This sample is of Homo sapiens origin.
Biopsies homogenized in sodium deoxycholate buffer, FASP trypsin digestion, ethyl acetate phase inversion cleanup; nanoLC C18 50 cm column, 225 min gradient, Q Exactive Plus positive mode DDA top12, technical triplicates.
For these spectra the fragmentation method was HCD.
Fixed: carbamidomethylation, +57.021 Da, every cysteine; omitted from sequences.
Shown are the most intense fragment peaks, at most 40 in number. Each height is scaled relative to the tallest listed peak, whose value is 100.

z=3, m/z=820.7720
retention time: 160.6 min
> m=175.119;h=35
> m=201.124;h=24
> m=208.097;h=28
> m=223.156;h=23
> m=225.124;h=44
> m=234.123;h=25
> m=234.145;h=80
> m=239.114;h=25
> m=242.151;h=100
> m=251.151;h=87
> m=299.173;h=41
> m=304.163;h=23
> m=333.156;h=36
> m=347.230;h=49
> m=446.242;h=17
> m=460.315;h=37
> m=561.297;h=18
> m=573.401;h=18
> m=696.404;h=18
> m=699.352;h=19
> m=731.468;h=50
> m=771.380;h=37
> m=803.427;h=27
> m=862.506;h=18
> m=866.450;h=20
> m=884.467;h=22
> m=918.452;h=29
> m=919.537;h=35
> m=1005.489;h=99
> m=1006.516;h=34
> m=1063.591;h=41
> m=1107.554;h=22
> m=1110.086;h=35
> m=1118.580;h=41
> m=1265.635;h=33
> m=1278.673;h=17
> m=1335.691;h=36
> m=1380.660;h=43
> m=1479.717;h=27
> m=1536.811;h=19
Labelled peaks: 234.145 (y_2 +SK), 347.230 (y_3 +L), 460.315 (y_4 +L), 573.401 (y_5 +L), 731.468 (y_7 +GT), 862.506 (y_8 +M), 919.537 (y_9 +G), 1063.591 (y_11 +GS), 1278.673 (y_14 +GGT), 1335.691 (y_15 +G), 1110.086 (y_23^2), 242.151 (b_2 +LQ), 299.173 (b_3 +G), 446.242 (b_4 +F), 699.352 (b_14^2), 771.380 (b_16^2 +GS), 225.124 (b_2-NH3), 201.124 (internal-SL), 239.114 (internal-TH), 333.156 (internal-QGF)
Suggested sequence: LQGFQLTHSLGGGTGSGMGTLLLSK
Est. probability: 50%
Not ruled out: LQGFQLTHSLGGGTGSGMGTLLISK 50%
Observed mass: 2459.294 Da